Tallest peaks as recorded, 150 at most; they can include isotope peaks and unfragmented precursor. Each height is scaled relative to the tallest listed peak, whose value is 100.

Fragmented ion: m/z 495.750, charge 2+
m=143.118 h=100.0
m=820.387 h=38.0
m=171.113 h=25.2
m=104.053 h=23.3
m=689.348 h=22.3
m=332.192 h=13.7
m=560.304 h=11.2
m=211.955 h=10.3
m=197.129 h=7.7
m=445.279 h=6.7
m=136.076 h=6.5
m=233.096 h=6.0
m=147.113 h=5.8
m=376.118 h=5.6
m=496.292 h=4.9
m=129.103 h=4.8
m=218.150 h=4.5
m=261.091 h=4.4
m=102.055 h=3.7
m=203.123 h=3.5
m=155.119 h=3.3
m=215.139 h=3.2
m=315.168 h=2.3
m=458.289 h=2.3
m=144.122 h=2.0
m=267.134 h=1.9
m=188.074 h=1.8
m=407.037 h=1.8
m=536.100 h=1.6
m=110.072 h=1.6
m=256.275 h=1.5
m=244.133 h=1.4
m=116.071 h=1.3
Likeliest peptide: AVMEDINAK
Match confidence: 99%
Monoisotopic mass: 989.4852 Da
Explained intensity: 84%
Protein match: DNA polymerase III PolC-type (polC, P13267)
Order not shown by the fragments: A1-V2
Fragment assignments: 102.055 = immonium E | 104.053 = immonium M | 129.103 = y1-H2O | 143.118 = a2 | 144.122 = a2 M+1 | 147.113 = y1 | 171.113 = b2 | 218.150 = y2 | 233.096 = int ME-CO | 261.091 = int ME | 315.168 = y3-NH3 | 332.192 = y3 | 376.118 = int MED | 445.279 = y4 | 560.304 = y5 | 689.348 = y6 | 820.387 = y7

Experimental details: The material is from Bacillus subtilis subsp. subtilis str. 168. Conditions of this sample: strain: 168. Protease: trypsin. Spectra were acquired on Q Exactive.